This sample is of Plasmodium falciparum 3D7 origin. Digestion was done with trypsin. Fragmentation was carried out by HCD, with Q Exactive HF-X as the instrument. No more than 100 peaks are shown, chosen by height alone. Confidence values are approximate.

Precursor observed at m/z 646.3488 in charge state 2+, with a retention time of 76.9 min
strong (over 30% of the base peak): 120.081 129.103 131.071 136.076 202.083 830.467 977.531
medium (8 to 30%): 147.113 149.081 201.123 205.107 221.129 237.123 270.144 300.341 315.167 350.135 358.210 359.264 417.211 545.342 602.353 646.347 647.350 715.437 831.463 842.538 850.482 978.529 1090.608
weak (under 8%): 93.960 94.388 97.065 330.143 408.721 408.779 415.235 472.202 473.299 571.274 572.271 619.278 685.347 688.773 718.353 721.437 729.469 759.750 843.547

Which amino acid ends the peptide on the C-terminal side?
Lysine [K].

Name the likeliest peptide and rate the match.
SNLFDLNEVIK 0.99

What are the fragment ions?
imm(F) at 120.081, y1-H2O at 129.103, y1 at 147.113, b2 at 202.083, b3 at 315.167, y3 at 359.264, int DLNE at 472.202, y5 at 602.353, parent++ at 646.347, y6 at 715.437, y7 at 830.467, y7 M+1 at 831.463, y8 at 977.531, y8 M+1 at 978.529, y9 at 1090.608